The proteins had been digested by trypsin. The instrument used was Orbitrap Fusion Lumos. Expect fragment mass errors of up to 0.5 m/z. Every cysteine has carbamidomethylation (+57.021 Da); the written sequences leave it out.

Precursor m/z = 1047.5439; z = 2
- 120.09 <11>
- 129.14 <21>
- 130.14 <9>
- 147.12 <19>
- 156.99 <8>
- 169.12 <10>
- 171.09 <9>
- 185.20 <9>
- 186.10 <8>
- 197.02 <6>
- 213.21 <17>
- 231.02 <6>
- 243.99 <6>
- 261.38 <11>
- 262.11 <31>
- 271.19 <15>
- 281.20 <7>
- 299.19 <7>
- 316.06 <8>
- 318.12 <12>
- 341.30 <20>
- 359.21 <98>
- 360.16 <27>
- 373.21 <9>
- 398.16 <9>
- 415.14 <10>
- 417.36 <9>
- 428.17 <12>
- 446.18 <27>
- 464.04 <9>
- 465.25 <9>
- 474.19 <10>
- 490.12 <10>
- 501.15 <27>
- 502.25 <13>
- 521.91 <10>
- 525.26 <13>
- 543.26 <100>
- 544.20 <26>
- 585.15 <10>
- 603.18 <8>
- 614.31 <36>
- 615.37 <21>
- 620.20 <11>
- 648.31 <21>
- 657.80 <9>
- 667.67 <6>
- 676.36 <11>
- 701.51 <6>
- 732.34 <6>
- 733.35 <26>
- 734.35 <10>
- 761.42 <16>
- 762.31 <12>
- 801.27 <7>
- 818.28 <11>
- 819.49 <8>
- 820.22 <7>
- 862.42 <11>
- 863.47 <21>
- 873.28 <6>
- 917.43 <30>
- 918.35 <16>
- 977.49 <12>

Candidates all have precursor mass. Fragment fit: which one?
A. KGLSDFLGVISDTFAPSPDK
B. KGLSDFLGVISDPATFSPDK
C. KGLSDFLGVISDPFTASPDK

Chosen: A (KGLSDFLGVISDTFAPSPDK). Matched b and y ions: 16 for A, 14 for B and 14 for C.

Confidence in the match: firm
Interpreted peaks:
y5	543.26
y3	359.21
y6	614.31
y2	262.11
b9	917.43
b5	501.15
y3 isotope	360.16
y4	446.18
a7	733.35
y5 isotope	544.20
y1-H2O	129.14
b6	648.31
y1	147.12
b9 isotope	918.35
y7 or b7	761.42
a3	271.19
y5-H2O	525.26
y9	977.49
y4-H2O	428.17
b8	818.28
immonium F	120.09
y8	862.42
b2-NH3	169.12
b2	186.10
b3-H2O	281.20
b3	299.19
b8-NH3	801.27
y2-H2O	243.99